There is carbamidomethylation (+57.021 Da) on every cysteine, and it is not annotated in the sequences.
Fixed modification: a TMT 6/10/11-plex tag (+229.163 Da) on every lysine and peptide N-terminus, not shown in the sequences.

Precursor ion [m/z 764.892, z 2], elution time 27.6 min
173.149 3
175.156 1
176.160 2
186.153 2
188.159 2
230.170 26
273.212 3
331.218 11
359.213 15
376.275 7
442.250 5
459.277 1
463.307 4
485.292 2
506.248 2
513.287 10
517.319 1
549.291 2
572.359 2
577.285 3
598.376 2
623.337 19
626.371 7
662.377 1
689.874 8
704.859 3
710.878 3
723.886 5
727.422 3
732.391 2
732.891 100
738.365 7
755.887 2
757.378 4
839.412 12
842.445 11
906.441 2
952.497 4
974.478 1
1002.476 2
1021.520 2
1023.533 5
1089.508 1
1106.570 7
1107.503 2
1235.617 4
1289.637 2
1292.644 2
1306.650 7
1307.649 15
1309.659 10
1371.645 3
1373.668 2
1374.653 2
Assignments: intact tag 230.17; a1 331.22; b1 359.21; y1 376.28; b2-CH4SO 442.25; y2 463.31; b2 506.25; b3-CH4SO 513.29; a3 549.29; b3 577.29; y3 623.34; b4-CH4SO 626.37; b5-CH4SO 727.42; precursor-CH4SO^2 732.89; y4 738.37; precursor-H2O^2 755.89; y5 839.41; b6-CH4SO 842.45; b6 906.44; y6 952.50; b7-CH4SO 1002.48; y7 1023.53; b8-CH4SO 1089.51; y8-CH4SO 1106.57
Sequence: EM(ox)AITDCSK 0.99
Modifications: oxidation on M2; Molecular formula: C57[13C]8H111N13[15N]2O22S2; Calculated mass: 1527.7679 Da; Bond coverage: 8 of 8; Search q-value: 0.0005; Protein: Tetratricopeptide repeat domain 1 (Ttc1, A0ABK0LFF9); Location: 172-180; Protein's organism: Rattus norvegicus; Residues whose order the peaks leave open: none

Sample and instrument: The biological source of the sample is Rattus norvegicus. The digestion used trypsin. Instrument: Q Exactive, HCD.